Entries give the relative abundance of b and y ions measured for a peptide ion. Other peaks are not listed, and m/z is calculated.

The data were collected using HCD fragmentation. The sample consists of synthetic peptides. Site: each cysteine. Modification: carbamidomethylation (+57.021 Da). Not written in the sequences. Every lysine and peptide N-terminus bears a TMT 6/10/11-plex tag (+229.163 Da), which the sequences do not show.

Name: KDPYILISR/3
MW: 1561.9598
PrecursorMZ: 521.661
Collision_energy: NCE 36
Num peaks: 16
175.119 8 y1
262.151 1 y2
294.218 3 b1++
351.731 100 b2++
375.235 2 y3
400.258 1 b3++
481.789 14 b4++
488.319 5 y4
538.331 17 b5++
594.873 14 b6++
601.403 4 y5
651.415 2 b7++
702.455 1 b2
764.466 2 y6
861.519 75 y7
976.546 3 y8

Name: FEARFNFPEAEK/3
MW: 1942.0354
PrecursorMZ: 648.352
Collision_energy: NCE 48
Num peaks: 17
367.213 28 b4++
376.276 81 y1
377.239 55 b1
440.748 5 b5++
475.263 5 y6++
497.769 11 b6++
505.318 29 y2
506.281 100 b2
576.355 70 y3
577.318 41 b3
619.830 10 b8++
684.351 13 b9++
705.398 28 y4
733.419 4 b4
802.451 38 y5
949.519 11 y6
994.531 4 b6

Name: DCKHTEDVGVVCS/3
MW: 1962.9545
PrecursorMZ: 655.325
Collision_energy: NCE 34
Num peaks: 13
106.050 2 y1
266.081 29 y2
345.197 4 b1
365.149 2 y3
431.746 1 b3++
500.276 6 b4++
550.800 4 b5++
615.321 7 b6++
672.835 49 b7++
722.369 13 b8++
750.880 100 b9++
800.414 44 b10++
849.948 11 b11++